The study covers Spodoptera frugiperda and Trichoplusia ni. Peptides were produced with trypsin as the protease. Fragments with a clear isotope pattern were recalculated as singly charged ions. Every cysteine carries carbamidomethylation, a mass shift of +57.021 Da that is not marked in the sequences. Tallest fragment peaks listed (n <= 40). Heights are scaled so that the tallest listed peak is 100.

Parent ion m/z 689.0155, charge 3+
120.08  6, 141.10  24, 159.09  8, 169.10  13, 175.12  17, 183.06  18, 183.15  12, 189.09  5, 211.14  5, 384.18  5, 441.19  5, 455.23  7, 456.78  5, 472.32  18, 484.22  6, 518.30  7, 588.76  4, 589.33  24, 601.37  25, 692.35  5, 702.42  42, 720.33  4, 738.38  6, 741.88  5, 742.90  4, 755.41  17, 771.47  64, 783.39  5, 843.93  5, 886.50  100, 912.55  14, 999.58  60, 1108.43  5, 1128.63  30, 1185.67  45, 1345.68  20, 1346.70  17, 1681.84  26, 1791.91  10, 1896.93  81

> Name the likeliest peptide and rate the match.
APSQAAGHCWLDGLELALR [high, 99%]

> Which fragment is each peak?
141.10 -> a2; 159.09 -> W immonium; 169.10 -> b2; 175.12 -> y1; 384.18 -> b4; 455.23 -> b5; 472.32 -> y4; 601.37 -> y5; 692.35 -> a8; 720.33 -> b8; 741.88 -> y12²⁺; 771.47 -> y7; 886.50 -> y8; 999.58 -> y9; 1185.67 -> y10; 1345.68 -> y11; 1681.84 -> y15; 1791.91 -> y16-H2O; 1896.93 -> y17

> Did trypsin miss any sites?
The peptide contains none.

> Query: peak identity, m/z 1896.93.
That peak, m/z 1896.93, is y17: the last 17 residues (SQAAGHCWLDGLELALR), charge 1+.

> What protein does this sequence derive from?
Oxysterol-binding protein (LOC118280987, A0A9R0F2M0, Spodoptera frugiperda), residues 253 to 271; the same sequence is also encoded elsewhere (other genes: 2).